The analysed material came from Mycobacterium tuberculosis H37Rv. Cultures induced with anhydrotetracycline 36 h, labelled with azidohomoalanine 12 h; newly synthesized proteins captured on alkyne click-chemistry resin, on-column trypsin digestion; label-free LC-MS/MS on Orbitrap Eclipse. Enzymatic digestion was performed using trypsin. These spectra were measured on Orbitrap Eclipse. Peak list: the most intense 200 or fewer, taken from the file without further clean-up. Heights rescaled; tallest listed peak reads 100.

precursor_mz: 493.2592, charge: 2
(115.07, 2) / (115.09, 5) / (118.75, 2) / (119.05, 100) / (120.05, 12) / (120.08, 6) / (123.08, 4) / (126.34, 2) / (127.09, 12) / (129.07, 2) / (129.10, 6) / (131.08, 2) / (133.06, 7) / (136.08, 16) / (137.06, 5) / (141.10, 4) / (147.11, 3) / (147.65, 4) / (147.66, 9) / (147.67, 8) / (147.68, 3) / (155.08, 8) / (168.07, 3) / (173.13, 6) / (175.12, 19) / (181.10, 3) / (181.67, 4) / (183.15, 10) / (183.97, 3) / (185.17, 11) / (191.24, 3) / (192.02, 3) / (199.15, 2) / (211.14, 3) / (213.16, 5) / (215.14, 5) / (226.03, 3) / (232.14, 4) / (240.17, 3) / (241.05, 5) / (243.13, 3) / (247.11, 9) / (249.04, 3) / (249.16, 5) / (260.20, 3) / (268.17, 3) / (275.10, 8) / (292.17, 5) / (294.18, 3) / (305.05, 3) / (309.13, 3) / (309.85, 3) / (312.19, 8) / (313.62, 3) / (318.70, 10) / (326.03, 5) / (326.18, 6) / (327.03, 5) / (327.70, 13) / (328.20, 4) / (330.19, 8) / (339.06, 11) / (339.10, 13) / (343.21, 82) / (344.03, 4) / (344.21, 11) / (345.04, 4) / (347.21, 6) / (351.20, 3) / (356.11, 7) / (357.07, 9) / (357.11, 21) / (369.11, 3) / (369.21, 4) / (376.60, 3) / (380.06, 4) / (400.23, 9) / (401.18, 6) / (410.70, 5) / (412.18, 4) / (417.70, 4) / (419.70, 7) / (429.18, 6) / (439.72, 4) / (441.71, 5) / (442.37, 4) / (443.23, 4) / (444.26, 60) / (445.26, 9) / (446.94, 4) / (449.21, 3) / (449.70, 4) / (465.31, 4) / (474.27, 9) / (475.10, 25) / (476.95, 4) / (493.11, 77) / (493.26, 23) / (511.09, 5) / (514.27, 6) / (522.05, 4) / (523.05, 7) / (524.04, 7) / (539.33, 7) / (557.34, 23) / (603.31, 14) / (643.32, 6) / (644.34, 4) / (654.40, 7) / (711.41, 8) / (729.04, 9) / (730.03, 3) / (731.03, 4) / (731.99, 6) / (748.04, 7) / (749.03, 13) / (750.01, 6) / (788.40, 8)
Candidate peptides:
- (-17.03)-QYGPLTPAR (confidence 99%)
Chemical formula: C45H68N12O13 | Calculated mass: 984.5029 Da | Explained intensity: 34% | Bonds covered: 6 of 8 | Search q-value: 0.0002 | Source protein: Serine/threonine-protein kinase PknD (pknD, P9WI79) | Protein's organism: Mycobacterium tuberculosis | Neutral mass: 984.504 Da | Residues whose order the peaks leave open: Q1-Y2, P7-A8
Fragment annotation:
immonium Y	136.08
y1	175.12
a2	247.11
internal GPL	268.17
b2	275.10
internal PLT-H2O	294.18
internal PLT	312.19
y6-H2O^2	318.70
y3-NH3	326.18
y6^2	327.70
y6^2 13C	328.20
y3	343.21
y3 13C	344.21
y7-H2O^2	347.21
internal GPLT	369.21
a4	401.18
b4	429.18
y4	444.26
y4 13C	445.26
p^2	493.26
y5-H2O	539.33
y5	557.34
b6	643.32
y6	654.40
y7	711.41